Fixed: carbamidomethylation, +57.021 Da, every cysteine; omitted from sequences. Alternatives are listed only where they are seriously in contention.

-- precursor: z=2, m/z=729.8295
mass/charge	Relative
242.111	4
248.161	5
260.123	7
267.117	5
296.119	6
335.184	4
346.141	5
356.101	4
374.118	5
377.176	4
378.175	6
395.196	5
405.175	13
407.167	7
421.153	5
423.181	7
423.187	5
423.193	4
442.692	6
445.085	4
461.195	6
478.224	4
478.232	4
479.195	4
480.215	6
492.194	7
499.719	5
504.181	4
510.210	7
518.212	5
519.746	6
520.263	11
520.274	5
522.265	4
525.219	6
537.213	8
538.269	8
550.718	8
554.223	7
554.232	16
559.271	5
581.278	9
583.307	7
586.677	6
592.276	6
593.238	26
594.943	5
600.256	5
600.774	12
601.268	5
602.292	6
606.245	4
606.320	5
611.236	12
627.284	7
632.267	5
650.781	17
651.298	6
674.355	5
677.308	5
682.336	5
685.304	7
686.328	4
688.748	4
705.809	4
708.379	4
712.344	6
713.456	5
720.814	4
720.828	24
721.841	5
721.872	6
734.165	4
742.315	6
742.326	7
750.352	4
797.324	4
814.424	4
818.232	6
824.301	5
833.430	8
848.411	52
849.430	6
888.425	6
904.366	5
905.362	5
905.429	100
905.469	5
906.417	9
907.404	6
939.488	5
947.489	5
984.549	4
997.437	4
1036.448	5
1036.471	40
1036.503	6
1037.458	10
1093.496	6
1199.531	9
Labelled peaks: 242.111 = b3-H2O, 248.161 = y2, 260.123 = b3, 405.175 = b4-H2O, 423.187 = b4, 520.274 = y5, 554.232 = b5, 593.238 = b6-H2O, 677.308 = y14-H2O++, 720.828 = p-H2O++, 848.411 = y9, 905.429 = y10, 1036.471 = y11, 1199.531 = y12
Match: SATYMGPSGSGQSTK
Estimated confidence: 90%
Runners-up: nothing close
Formula: C59H95N17O24S | Monoisotopic mass: 1457.6457 Da | Mass error: -0.8 ppm | Intensity explained: 38% | Bonds covered: 6 of 14 | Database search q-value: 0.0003 | Measured neutral mass: 1457.644 Da | Residues the ladder does not order: S1-T3, P7-S10, G11-S13, T14-K15

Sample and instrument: Sample source (organism): Candidatus Lokiarchaeum ossiferum. Sample details: material: formaldehyde-crosslinked cell lysate; treatment: IgG beads (control); extract: immunoprecipitation, on-bead digest. Proteins were cut into peptides with trypsin. Instrument for these spectra: timsTOF HT.